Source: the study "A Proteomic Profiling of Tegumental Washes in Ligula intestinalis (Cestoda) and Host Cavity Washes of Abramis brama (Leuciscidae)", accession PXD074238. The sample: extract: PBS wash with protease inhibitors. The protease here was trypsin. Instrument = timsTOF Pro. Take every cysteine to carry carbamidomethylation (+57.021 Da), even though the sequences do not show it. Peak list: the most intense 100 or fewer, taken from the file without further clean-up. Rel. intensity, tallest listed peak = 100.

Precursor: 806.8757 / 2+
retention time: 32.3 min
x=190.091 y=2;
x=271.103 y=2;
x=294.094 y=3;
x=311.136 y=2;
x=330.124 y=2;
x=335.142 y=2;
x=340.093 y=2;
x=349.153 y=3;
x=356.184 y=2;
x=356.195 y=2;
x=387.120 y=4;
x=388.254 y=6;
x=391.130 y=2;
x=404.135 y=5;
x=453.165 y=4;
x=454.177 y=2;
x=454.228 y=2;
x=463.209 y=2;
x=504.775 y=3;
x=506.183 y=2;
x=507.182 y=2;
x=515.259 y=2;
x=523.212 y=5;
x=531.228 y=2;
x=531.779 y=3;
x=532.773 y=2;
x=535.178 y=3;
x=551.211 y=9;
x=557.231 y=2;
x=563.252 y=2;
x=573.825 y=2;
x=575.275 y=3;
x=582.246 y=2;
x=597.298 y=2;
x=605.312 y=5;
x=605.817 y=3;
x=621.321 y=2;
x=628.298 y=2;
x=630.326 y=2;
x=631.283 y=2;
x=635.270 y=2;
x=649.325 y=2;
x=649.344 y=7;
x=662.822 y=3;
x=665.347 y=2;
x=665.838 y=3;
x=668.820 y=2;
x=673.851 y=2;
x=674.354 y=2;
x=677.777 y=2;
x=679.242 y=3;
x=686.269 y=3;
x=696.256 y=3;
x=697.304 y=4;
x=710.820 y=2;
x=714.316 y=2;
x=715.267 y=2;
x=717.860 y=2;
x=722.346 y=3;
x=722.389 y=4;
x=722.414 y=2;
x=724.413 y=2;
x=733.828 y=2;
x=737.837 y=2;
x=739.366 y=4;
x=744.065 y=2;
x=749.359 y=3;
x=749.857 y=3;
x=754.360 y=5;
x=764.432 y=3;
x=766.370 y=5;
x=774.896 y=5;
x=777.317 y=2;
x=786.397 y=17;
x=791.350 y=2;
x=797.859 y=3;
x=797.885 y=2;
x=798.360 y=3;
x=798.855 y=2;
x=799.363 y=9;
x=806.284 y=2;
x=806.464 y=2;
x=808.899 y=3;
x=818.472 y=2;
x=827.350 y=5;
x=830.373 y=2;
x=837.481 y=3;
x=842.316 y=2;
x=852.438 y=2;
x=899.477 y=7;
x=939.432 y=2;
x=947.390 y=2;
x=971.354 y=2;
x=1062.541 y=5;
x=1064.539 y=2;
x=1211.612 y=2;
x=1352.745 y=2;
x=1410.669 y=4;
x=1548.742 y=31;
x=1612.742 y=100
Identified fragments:
m/z 388.254: y(3)
m/z 649.325: y(5)
m/z 786.397: y(6)
m/z 899.477: y(7)
m/z 1062.541: y(8)
m/z 531.779: y(8)++
m/z 605.312: y(9)++
m/z 1410.669: y(11)
m/z 749.359: y(12)++
m/z 404.135: b(4)
m/z 551.211: b(5)
m/z 827.350: b(7)
m/z 733.828: b(12)++
m/z 722.389: y(6)-CH4SO
m/z 387.120: b(4)-NH3
m/z 696.256: b(6)-H2O
m/z 947.390: b(8)-NH3
m/z 523.212: a(5)
m/z 799.363: a(7)
m/z 797.859: precursor-H2O++
m/z 798.360: precursor-NH3++
m/z 1612.742: precursor
m/z 349.153: internal-SNF
m/z 356.195: internal-NQL
m/z 605.817: y(9)++ M+1
m/z 749.857: y(12)++ M+1
m/z 798.855: precursor-NH3++ M+1
Peptide: DSSNFYLHM[Oxidation]NQLK (confidence 99%)
PTMs: oxidation on M9
Elemental formula: C70H105N19O23S
Theoretical neutral mass: 1611.7351 Da
Precursor error: +1.1 ppm
Neutral mass: 1611.737 Da
Residues the ladder does not order: S3-N4, M9-N10, Q11-L12